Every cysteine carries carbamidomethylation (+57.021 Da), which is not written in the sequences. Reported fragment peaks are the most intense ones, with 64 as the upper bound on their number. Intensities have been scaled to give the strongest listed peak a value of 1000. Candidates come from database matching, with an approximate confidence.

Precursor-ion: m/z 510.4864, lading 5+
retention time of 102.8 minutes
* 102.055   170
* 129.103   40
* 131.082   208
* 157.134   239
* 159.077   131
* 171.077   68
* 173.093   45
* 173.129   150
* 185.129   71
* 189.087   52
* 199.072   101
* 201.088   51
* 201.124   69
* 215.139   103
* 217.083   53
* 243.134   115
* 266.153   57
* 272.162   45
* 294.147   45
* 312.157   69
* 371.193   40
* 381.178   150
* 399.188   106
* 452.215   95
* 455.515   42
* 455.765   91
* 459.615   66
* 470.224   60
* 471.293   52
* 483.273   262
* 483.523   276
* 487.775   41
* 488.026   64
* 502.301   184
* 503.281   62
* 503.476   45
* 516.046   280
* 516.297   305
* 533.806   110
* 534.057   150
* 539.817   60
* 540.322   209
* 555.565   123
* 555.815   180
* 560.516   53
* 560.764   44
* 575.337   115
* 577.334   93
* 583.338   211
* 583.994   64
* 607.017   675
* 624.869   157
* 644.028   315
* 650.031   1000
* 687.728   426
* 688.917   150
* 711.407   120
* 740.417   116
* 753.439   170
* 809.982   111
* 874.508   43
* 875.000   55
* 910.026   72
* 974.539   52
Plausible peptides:
  ESLSAIEAELEKVAHQLQALRRG - almost certain
Elemental formula: C109H186N34O36
Monoisotopic mass: 2547.3769 Da
Mass error: +7.3 ppm
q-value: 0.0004
Source protein: Chromogranin-A (CHGA, P10645)
Location: 435-457
Species: Homo sapiens
Measured neutral mass: 2547.396 Da
Fragment assignments:
- 650.031: y(17)³⁺
- 607.017: y(16)³⁺
- 687.728: y(18)³⁺
- 157.134: internal AI-CO
- 583.338: y(15)³⁺
- 540.322: y(14)³⁺
- 131.082: internal SA-CO
- 753.439: y(13)²⁺
- 102.055: a(1)
- 624.869: y(11)²⁺
- 688.917: y(12)²⁺
- 173.129: internal SL-CO
- 159.077: internal SA
- 711.407: y(19)³⁺
- 740.417: y(20)³⁺
- 575.337: y(10)²⁺
- 243.134: internal IE
- 809.982: y(14)²⁺
- 399.188: b(4)-H2O
- 215.139: internal IE-CO
- 199.072: b(2)-H2O
- 910.026: y(16)²⁺
- 185.129: internal AI
- 201.124: internal SL
- 312.157: b(3)-H2O
- 459.615: y(12)³⁺
- 470.224: b(5)-H2O
- 539.817: y(9)²⁺
- 217.083: b(2)
- 189.087: a(2)
- 974.539: y(17)²⁺
- 201.088: internal EA
- 173.093: internal EA-CO
- 272.162: internal LSA
- 874.508: y(15)²⁺

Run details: Sample: Homo sapiens. Sample details: genotype: wild type. Keep in mind that nobody digested this sample with a protease before measuring it. Instrument: Orbitrap Exploris 480.